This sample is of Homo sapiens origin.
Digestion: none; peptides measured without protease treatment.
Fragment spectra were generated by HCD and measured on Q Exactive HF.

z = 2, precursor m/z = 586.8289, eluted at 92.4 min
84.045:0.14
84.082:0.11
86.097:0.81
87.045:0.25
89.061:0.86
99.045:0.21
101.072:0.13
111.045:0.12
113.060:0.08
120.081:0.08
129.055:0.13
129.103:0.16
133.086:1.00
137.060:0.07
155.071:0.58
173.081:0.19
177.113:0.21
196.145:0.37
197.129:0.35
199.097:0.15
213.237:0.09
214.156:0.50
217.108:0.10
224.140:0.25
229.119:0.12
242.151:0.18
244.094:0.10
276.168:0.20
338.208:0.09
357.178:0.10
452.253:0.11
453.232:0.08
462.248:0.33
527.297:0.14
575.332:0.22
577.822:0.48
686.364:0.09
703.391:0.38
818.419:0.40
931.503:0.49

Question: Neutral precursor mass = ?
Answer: Computed: 1171.643 Da. Method: (m/z − 1.00728) × 2.

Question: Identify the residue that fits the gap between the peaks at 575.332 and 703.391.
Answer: For a gap of 128.059, the match is glutamine (Q), with residue mass 128.059.

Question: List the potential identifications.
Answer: QLLDQIWRT
ID confidence: 0.99

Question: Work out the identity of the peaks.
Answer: 84.045 = immonium Q-NH3, 86.097 = immonium L/I, 101.072 = a1, 214.156 = a2, 224.140 = b2-H2O, 229.119 = int LD, 242.151 = b2, 244.094 = int DQ, 276.168 = y2, 338.208 = b3-NH3, 357.178 = int LDQ, 452.253 = b4-H2O, 453.232 = b4-NH3, 462.248 = y3, 527.297 = b8²⁺, 575.332 = y4, 577.822 = prec-H2O²⁺, 686.364 = y5-NH3, 703.391 = y5, 818.419 = y6, 931.503 = y7

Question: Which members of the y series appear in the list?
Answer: y2, y3, y4, y5, y6 and y7.